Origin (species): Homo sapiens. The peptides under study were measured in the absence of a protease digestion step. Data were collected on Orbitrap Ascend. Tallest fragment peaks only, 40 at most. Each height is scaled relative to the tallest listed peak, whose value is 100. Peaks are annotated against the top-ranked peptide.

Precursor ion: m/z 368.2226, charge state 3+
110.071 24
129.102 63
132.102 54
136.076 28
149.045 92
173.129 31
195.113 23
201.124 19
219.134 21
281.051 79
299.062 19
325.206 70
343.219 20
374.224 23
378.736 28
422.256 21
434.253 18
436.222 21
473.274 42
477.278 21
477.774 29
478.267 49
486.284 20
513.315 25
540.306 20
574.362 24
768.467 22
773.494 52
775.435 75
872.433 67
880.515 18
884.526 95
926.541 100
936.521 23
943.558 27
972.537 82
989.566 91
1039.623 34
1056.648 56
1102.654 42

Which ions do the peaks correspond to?
132.102 y1, 219.134 y2, 343.219 b5²⁺, 378.736 b6²⁺, 884.526 b7, 486.284 b8²⁺, 201.124 y2-H2O, 540.306 b4-NH3, 434.253 b7-NH3²⁺, 477.278 b8-H2O²⁺, 477.774 b8-NH3²⁺, 1102.654 p

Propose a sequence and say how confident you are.
RRMLKAQSL
Probability correct: 0.99

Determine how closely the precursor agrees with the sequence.
m/z calculated: 368.2220. Resulting error: +1.7 ppm.

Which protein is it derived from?
Axin-2 (AXIN2, Q9Y2T1), residues 778 to 786.

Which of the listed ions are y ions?
y1 and y2.

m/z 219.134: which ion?
Identity of m/z 219.134: y2 - the last 2 residues (SL), charge 1+.